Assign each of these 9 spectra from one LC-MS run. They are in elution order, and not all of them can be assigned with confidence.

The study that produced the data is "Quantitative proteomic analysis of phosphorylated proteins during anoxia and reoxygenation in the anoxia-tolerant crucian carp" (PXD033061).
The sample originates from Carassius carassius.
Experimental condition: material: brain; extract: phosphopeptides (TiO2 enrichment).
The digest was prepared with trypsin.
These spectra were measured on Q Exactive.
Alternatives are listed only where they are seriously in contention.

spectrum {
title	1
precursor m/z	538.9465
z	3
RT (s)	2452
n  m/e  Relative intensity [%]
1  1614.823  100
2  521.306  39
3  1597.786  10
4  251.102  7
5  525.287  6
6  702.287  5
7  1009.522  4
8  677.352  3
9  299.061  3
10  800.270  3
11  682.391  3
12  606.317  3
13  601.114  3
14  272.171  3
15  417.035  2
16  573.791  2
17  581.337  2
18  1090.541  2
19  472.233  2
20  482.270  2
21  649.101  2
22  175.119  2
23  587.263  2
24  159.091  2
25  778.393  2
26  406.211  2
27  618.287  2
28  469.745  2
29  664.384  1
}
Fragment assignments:
  175.119 y1 +R
  606.317 y4 +HFF
  677.352 y5 +A
  1090.541 y9
  525.287 b4
  469.745 b8(2+)
  1009.522 b9 +A
  573.791 b10(2+) +H
  1614.823 precursor
Top candidate: RRPDENAVAHFFR
Match probability: 90%
Other possibilities: none in contention

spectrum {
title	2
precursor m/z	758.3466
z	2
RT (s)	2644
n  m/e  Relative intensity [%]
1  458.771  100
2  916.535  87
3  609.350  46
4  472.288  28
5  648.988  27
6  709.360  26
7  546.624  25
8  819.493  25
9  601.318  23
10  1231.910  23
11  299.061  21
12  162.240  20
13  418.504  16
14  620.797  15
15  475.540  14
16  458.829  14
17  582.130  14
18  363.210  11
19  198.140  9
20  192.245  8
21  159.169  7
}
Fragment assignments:
  472.288 y4
  609.350 y5 +H
  819.493 y7 +PI
  916.535 y8 +P
  458.771 y8(2+)
  601.318 y11-98(2+)
  709.360 precursor-98(2+)
Top candidate: ESSES(+79.97)PPIHPLSR
Match probability: 75%
Other possibilities: ESS(+79.97)ESPPIHPLSR - 10%

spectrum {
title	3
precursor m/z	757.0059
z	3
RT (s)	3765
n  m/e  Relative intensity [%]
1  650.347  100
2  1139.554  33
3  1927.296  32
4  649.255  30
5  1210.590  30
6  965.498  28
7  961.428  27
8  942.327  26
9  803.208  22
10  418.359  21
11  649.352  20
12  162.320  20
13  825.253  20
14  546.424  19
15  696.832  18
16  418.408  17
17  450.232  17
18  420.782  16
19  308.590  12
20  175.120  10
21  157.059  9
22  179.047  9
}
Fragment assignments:
  175.120 y1 +R
  450.232 y4 +SST
  650.347 y6 +SL
  965.498 y9 +SDI
  1139.554 y11 +SS
  1210.590 y12 +A
Top candidate: KGSSSS(+79.97)VC(+57.02)SVASSSDISLSSTR
Match probability: 20%
Other possibilities: KGSSS(+79.97)SVC(+57.02)SVASSSDISLSSTR - 20%; KGSS(+79.97)SSVC(+57.02)SVASSSDISLSSTR - 20%; KGS(+79.97)SSSVC(+57.02)SVASSSDISLSSTR - 15%; none of these - 25%

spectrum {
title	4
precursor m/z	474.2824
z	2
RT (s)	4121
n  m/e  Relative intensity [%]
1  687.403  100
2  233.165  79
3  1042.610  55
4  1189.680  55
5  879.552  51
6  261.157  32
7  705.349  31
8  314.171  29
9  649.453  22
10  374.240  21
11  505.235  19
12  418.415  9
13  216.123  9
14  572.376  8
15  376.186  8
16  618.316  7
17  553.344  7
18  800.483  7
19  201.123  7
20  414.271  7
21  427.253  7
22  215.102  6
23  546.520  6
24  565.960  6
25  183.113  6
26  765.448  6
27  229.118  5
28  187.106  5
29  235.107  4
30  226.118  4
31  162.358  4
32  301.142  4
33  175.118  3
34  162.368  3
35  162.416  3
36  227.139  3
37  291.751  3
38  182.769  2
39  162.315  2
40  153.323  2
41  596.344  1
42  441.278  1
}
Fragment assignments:
  374.240 y3 +INK
  572.376 y5 +VV
  800.483 y7 +ID
  261.157 b2 +FI
  376.186 b3 +D
  687.403 b6 +VVI
  233.165 a2
  314.171 DVV internal
  427.253 IDVV internal
Top candidate: FIDVVINK
Match probability: 95%
Other possibilities: none in contention

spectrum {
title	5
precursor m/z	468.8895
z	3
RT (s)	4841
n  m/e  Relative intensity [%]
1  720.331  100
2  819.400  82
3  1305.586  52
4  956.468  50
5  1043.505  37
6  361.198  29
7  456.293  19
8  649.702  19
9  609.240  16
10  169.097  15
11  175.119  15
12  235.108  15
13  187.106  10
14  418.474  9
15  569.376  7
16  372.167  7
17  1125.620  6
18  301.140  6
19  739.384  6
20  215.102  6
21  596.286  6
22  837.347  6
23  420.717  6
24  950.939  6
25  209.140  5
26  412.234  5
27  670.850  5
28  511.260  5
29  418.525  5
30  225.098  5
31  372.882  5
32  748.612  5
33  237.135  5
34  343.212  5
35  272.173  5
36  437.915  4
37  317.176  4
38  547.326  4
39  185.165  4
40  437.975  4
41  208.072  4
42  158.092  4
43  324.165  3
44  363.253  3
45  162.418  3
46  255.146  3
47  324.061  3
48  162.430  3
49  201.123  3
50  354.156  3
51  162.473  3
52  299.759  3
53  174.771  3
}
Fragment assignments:
  175.119 y1 +R
  361.198 y2 +W
  720.331 y5 +TEE
  819.400 y6 +V
  1305.586 y10
  215.102 b2 +VD
  158.092 y1-17
  301.140 y4-18(2+)
  187.106 a2
  201.123 VT internal
  209.140 HV-28 internal
  225.098 SH internal
  235.108 FS internal
  237.135 HV internal
  324.165 SHV internal
  354.156 FSH-18 internal
  372.167 FSH internal
Top candidate: VDFSHVTEEWR
Match probability: 99%
Other possibilities: none in contention

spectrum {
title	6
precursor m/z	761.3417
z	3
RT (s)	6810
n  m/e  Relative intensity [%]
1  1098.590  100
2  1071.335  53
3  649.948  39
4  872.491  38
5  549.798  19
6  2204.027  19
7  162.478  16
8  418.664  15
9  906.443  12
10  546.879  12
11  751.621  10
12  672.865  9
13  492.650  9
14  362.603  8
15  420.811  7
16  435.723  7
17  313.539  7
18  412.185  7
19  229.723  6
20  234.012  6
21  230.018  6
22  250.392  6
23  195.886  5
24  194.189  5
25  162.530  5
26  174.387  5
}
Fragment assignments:
  872.491 y8
  1098.590 y10 +PE
  549.798 y10(2+)
  1071.335 b8
  412.185 PEGQ internal
Top candidate: RDSS(+79.97)DDWEIPEGQITLGQR
Match probability: 30%
Other possibilities: RDS(+79.97)SDDWEIPEGQITLGQR - 30%; none of these - 40%

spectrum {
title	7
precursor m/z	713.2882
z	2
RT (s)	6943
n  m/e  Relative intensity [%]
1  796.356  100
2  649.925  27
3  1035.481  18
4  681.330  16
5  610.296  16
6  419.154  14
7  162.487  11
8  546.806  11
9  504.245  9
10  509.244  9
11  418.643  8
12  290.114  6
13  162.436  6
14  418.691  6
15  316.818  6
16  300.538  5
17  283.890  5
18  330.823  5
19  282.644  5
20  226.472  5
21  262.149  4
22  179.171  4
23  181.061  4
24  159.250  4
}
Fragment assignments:
  262.149 y2 +SR
  610.296 y6
  681.330 y7 +A
  796.356 y8 +D
  1035.481 y11-98
  419.154 b4-98
Top candidate: (+42.01)-SYGS(+79.97)IDAGSFGSR
Match probability: 95%
Other possibilities: (+42.01)-S(+79.97)YGSIDAGSFGSR - 5%

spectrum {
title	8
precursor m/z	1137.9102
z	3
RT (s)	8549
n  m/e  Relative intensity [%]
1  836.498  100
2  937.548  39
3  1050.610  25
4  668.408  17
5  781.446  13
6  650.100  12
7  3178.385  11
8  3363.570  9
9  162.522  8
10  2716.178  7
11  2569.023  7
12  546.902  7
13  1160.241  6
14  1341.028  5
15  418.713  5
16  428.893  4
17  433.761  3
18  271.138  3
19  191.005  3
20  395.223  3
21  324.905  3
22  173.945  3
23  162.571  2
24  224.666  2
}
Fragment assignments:
  668.408 y6
  836.498 y8 +PA
  937.548 y9 +T
  1050.610 y10 +L
  271.138 b3 +AQA
  781.446 b8
Top candidate: AQAVLQAVSAVQEGGS(+79.97)PSSAAGESVLTPAPSPVLR
Match probability: 25%
Other possibilities: AQAVLQAVSAVQEGGSPSSAAGES(+79.97)VLTPAPSPVLR - 20%; AQAVLQAVSAVQEGGSPSS(+79.97)AAGESVLTPAPSPVLR - 5%; AQAVLQAVSAVQEGGSPS(+79.97)SAAGESVLTPAPSPVLR - 5%; none of these - 45%

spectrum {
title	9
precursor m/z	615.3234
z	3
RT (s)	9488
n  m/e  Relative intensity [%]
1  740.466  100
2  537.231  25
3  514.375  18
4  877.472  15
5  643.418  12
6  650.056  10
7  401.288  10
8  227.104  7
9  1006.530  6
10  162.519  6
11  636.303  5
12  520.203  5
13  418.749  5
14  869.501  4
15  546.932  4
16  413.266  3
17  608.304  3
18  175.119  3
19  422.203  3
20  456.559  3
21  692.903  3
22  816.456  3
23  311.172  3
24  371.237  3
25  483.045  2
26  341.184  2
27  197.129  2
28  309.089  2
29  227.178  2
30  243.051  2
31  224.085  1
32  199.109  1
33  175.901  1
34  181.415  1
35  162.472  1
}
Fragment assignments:
  175.119 y1 +R
  401.288 y3 +LL
  514.375 y4 +I
  643.418 y5 +E
  740.466 y6 +P
  869.501 y7 +E
  422.203 b4-98
  537.231 b5-98
  636.303 b6-98
  877.472 b8-98
  1006.530 b9-98
  197.129 a2
  199.109 EP-28 internal
  227.104 EP internal
  227.178 IL internal
Top candidate: (-17.03)-QIS(+79.97)QDVKLEPEILLR
Match probability: 99%
Other possibilities: none in contention